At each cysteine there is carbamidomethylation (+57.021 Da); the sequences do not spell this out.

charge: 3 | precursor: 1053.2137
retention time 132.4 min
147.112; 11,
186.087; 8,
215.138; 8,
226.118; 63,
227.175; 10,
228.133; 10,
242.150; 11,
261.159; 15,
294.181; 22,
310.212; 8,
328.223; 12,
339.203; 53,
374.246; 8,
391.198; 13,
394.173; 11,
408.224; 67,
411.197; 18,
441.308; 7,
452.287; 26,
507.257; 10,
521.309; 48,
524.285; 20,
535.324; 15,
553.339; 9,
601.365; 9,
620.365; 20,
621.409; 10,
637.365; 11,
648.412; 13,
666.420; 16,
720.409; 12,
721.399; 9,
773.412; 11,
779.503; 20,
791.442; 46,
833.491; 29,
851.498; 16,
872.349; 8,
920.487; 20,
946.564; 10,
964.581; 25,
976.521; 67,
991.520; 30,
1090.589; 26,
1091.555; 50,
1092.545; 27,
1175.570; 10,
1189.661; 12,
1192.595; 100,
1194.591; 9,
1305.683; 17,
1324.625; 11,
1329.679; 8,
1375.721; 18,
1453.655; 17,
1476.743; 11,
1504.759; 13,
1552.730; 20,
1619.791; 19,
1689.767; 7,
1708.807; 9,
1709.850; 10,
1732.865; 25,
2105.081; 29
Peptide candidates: {"ANPQILTLLLQVM(ox)DDGNLTDGQGNVINFK": "99%"}
Molecular formula: C137H225N37O46S; Precursor error: +2.1 ppm; Share of listed intensity explained: 69%; Protein's organism: Staphylococcus aureus
Ion assignments: y1 147.112, b2 186.087, LT internal 215.138, PQ internal 226.118, IL internal 227.175, QV internal 228.133, QI internal 242.150, y4^2+ 261.159, y2 294.181, ILT-H2O internal 310.212, ILT internal 328.223, PQI internal 339.203, y3-NH3 391.198, b4-NH3 394.173, y3 408.224, b4 411.197, ILTL internal 441.308, PQIL internal 452.287, b5-NH3 507.257, y4 521.309, b5 524.285, b6 637.365, PQILTL internal 666.420, b7-H2O 720.409, y7 791.442, b8-H2O 833.491, b8 851.498, b9-H2O 946.564, b9 964.581, y9 976.521, y27^3+ 991.520, y10 1091.555, y11-NH3 1175.570, y11 1192.595, y12 1305.683, y14 1476.743, y16-NH3 1689.767

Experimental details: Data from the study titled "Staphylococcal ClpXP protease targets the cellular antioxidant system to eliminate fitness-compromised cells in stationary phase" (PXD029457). The origin of the sample is Staphylococcus aureus. Digest: trypsin. Spectra were acquired on Orbitrap Fusion Lumos.